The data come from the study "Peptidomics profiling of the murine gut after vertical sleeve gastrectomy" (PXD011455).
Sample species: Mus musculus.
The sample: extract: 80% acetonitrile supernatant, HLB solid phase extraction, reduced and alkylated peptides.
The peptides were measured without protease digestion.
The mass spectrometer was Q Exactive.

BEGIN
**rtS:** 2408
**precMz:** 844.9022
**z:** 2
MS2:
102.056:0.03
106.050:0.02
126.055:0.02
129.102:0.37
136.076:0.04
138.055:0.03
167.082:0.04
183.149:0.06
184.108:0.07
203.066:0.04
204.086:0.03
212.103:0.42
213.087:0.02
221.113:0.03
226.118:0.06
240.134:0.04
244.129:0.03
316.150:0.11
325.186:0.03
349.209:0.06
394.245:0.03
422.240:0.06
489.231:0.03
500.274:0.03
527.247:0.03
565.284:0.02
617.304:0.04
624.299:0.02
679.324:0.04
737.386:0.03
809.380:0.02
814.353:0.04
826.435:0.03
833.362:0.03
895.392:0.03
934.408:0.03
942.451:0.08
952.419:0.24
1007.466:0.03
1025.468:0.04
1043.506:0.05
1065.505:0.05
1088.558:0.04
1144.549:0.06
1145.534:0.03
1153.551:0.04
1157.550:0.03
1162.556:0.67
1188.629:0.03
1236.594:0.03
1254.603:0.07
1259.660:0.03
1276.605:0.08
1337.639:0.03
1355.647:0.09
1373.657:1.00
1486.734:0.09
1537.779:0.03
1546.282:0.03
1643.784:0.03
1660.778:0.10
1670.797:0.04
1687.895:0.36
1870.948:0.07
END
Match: SDIPNPIGSENSEKTT
How sure: 0.99
Molecular formula: C69H113N19O30; Theoretical neutral mass: 1687.7901 Da; Intensity explained: 60%; Backbone bonds with an ion: 10 of 15; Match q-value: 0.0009; Protein's organism: Bos taurus; Observed mass: 1687.790 Da
Marked peaks: 221.113 is y2, 349.209 is y3, 565.284 is y5, 679.324 is y6, 952.419 is y9, 1065.505 is y10, 1162.556 is y11, 1276.605 is y12, 1373.657 is y13, 1486.734 is y14, 203.066 is b2, 316.150 is b3, 527.247 is b5, 624.299 is b6, 737.386 is b7, 102.056 is y1-H2O, 934.408 is y9-H2O, 1144.549 is y11-H2O, 1145.534 is y11-NH3, 1355.647 is y13-H2O, 184.108 is int PN-CO, 212.103 is int PN, 325.186 is int IPN, 422.240 is int IPNP